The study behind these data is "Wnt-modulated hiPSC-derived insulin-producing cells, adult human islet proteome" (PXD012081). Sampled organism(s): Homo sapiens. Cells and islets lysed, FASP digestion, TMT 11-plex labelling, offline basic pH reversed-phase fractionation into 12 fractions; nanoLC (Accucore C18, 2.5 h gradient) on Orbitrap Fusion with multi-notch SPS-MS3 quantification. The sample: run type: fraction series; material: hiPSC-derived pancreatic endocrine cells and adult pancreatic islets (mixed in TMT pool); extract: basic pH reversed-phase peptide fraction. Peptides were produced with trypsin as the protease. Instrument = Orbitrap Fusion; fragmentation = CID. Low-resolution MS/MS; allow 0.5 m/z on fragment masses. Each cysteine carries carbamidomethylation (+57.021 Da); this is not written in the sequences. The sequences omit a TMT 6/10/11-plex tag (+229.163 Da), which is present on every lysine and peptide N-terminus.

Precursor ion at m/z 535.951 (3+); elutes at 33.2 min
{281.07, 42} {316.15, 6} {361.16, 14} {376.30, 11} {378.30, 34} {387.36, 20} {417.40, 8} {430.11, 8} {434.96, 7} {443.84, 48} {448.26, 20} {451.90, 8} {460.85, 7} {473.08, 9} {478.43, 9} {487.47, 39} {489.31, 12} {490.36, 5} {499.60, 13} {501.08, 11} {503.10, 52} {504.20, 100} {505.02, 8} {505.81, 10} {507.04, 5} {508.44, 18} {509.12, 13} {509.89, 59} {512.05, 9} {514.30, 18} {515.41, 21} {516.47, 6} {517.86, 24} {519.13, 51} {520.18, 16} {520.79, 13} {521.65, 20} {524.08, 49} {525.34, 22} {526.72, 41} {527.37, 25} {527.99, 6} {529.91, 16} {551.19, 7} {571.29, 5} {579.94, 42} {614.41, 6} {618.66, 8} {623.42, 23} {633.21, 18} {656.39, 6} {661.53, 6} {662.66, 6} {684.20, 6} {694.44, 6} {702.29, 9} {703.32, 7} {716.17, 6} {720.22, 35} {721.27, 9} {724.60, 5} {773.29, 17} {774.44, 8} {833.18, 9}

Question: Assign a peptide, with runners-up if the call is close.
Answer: VASAGSAISNASGER
Confidence: confident, 99%
Alternatives: -

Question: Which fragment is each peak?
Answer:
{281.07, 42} [unknown] {316.15, 6} [unknown] {361.16, 14} [y3] {376.30, 11} [unknown] {378.30, 34} [b7-H2O++] {387.36, 20} [b7++] {417.40, 8} [y8++] {430.11, 8} [y4-H2O] {434.96, 7} [unknown] {443.84, 48} [b8++] {448.26, 20} [y4] {451.90, 8} [unknown] {460.85, 7} [unknown] {473.08, 9} [unknown] {478.43, 9} [b9-H2O++] {487.47, 39} [b9++] {489.31, 12} [unknown] {490.36, 5} [unknown] {499.60, 13} [unknown] {501.08, 11} [y5-H2O] {503.10, 52} [unknown] {504.20, 100} [unknown] {505.02, 8} [unknown] {505.81, 10} [unknown] {507.04, 5} [unknown] {508.44, 18} [unknown] {509.12, 13} [unknown] {509.89, 59} [unknown] {512.05, 9} [unknown] {514.30, 18} [unknown] {515.41, 21} [unknown] {516.47, 6} [unknown] {517.86, 24} [unknown] {519.13, 51} [y5] {520.18, 16} [y5 M+1] {520.79, 13} [unknown] {521.65, 20} [unknown] {524.08, 49} [unknown] {525.34, 22} [unknown] {526.72, 41} [unknown] {527.37, 25} [unknown] {527.99, 6} [unknown] {529.91, 16} [prec-H2O+++] {551.19, 7} [unknown] {571.29, 5} [unknown] {579.94, 42} [b11++] {614.41, 6} [unknown] {618.66, 8} [unknown] {623.42, 23} [b12++] {633.21, 18} [y6] {656.39, 6} [unknown] {661.53, 6} [unknown] {662.66, 6} [unknown] {684.20, 6} [unknown] {694.44, 6} [unknown] {702.29, 9} [b6] {703.32, 7} [unknown] {716.17, 6} [unknown] {720.22, 35} [y7] {721.27, 9} [y7 M+1] {724.60, 5} [unknown] {773.29, 17} [b7] {774.44, 8} [b7 M+1] {833.18, 9} [y8]

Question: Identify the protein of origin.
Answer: E3 ubiquitin-protein ligase MIB1 (MIB1, Q86YT6), residues 400 to 414.

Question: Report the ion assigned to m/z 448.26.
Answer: m/z 448.26: y4, the last 4 residues (SGER), charge 1+.